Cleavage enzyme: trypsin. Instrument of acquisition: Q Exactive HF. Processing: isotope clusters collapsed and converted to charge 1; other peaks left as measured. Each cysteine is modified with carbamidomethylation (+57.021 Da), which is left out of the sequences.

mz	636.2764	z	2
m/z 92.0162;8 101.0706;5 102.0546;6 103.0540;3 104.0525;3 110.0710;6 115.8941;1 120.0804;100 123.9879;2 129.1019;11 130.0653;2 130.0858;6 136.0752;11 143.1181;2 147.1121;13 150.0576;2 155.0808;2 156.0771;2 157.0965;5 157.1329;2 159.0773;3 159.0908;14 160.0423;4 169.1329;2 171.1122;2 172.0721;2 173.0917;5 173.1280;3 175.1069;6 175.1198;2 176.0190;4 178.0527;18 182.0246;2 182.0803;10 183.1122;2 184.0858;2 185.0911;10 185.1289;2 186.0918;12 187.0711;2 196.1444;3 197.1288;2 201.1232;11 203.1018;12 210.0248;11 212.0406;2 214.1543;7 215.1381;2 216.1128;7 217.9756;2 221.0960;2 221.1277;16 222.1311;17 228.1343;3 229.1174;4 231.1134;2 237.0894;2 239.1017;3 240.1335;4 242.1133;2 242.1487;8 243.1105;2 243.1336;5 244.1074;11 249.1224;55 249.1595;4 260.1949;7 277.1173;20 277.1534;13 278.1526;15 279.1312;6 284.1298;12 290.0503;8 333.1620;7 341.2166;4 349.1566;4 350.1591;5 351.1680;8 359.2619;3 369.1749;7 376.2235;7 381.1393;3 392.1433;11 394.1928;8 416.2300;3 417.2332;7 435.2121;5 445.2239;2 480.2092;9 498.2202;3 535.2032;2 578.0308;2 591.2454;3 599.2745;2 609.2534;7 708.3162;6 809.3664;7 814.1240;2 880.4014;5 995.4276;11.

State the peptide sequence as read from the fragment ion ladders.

For precursor m/z 636.2764 and charge 2+: neutral mass 1270.538 Da.

Start at 19.018 (water plus a proton) and follow the y series from the C-terminus:
y1 147.1121: +128.0943 = K
y2 278.1526: +131.0405 = M
y4 480.2092: +202.0566 = a gap that could be D + S
y5 609.2534: +129.0442 = a gap consistent with E
y6 708.3162: +99.0628 = V
y7 809.3664: +101.0502 = T
y8 880.4014: +71.0350 = A
y9 995.4276: +115.0262 = D
From the last y ion up to MH+: 276.12 = a gap that could be E + F

b series | from N-terminus | start H+ (1.007):
b2 277.1173: +276.1100 = a gap that could be E + F
b3 392.1433: +115.0260 = D

From these steps alone: <276.1100>DATV<129.0442><202.0566>MK.

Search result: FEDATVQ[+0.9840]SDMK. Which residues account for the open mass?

FE weighs 276.111, for the gap of 276.1100.
Q[+0.9840] weighs 129.043, for the gap of 129.0442.
SD weighs 202.059, for the gap of 202.0566.
Its calculated mass is 1270.539 Da, and the precursor gives 1270.538.

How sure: 99%
Peak assignments: y(1) at 147.1121 | y(2) at 278.1526 | y(4) at 480.2092 | y(5) at 609.2534 | y(6) at 708.3162 | y(7) at 809.3664 | y(8) at 880.4014 | y(9) at 995.4276 | y(9)++ at 498.2202 | b(2) at 277.1173 | b(3) at 392.1433 | y(1)-H2O at 129.1019 | y(1)-NH3 at 130.0858 | y(5)-H2O at 591.2454 | a(2) at 249.1224 | E immonium at 102.0546 | M immonium at 104.0525 | F immonium at 120.0804